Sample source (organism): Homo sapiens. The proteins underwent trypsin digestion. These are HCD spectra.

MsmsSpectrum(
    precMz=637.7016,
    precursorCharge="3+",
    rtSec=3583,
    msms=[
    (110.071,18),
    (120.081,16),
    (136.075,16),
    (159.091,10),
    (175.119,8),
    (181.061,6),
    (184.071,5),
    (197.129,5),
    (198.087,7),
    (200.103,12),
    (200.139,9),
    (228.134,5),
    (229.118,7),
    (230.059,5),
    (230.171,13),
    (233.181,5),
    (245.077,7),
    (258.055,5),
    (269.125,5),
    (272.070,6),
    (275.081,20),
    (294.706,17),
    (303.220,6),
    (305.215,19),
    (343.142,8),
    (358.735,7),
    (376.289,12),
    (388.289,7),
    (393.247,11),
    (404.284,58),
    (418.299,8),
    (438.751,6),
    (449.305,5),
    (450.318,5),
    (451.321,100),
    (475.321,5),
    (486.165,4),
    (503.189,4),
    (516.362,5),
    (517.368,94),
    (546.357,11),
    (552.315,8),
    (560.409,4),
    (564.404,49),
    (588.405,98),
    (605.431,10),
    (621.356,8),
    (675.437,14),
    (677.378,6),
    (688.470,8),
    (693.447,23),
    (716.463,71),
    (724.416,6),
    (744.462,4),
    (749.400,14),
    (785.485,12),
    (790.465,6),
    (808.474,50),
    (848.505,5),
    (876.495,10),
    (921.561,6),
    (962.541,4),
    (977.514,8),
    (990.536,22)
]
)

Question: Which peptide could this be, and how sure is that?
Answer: [+304.2071]-VLAQC[+57.0215]NIDELK[+304.2071]
Conf.: 99%

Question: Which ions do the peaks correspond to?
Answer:
451.321  y1
564.404  y2
693.447  y3
808.474  y4
921.561  y5
404.284  b1
517.368  b2
588.405  b3
716.463  b4
876.495  b5
990.536  b6
675.437  y3-H2O
790.465  y4-H2O
376.289  a1
560.409  a3
688.470  a4
848.505  a5
962.541  a6
200.103  int AQ
200.139  int NI-CO
228.134  int NI
229.118  int ID
245.077  int DE
275.081  int C[+57.0215]N
503.189  int C[+57.0215]NID
305.215  tag ion

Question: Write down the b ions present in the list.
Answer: b1, b2, b3, b4, b5 and b6.

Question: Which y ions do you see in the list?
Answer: y1, y2, y3, y4 and y5.

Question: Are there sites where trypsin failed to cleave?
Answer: No, none.

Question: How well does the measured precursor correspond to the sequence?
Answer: Calc. m/z 637.7004, error +2.0 ppm.